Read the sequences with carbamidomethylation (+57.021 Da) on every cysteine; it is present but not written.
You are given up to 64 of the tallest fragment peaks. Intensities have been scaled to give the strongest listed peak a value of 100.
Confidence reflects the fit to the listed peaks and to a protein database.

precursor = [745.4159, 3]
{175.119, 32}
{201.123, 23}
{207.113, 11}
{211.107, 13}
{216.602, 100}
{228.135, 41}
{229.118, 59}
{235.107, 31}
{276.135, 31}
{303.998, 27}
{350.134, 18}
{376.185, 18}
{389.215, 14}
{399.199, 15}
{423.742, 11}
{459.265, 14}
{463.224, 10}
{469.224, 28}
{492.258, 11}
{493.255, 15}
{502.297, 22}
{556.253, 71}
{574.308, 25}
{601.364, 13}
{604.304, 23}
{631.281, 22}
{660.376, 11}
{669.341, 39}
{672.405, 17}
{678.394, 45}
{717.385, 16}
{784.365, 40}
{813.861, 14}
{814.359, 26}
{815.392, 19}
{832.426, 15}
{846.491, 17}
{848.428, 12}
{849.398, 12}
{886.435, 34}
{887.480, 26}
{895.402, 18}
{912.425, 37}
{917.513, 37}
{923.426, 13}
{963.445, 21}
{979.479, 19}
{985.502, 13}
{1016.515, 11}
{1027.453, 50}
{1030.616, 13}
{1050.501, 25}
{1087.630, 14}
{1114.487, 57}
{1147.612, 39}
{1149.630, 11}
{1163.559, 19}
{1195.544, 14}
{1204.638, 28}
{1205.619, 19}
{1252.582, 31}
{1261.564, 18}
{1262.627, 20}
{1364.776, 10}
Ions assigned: 175.119: y1+ +R, 389.215: y3+ +VD, 502.297: y4+ +L, 601.364: y5+ +V, 672.405: y6+ +A, 887.480: y8+ +SQ, 1147.612: y10+ +PY, 574.308: y10++, 1204.638: y11+ +G, 678.394: b7+, 846.491: b9+ +PA, 423.742: b9++, 917.513: b10+ +A, 459.265: b10++, 1030.616: b11+ +I, 1087.630: b12+ +G, 660.376: b7-H2O+
Top hit: IIHTAAAPAAIGPYSQAVLVDR
Est. probability: 0.99
Modifications: none | Formula: C101H164N28O29 | Monoisotopic mass: 2233.2219 Da | Mass error: +1.8 ppm | Matched intensity: 24% | Cleavages seen: 11 of 21 | Protein match: 2-iminobutanoate/2-iminopropanoate deaminase (rida, Q6AXL2) | Position in protein: 8-29 | Neutral mass: 2233.226 Da

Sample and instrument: Biological source: Danio rerio. Experimental condition: material: photoreceptor outer segments (retina); genotype: wild type sibling; time: adult, 5 months; extract: sucrose gradient enriched outer segments. Proteolytic enzyme: trypsin. Note that the data were acquired on Q Exactive HF with HCD fragmentation.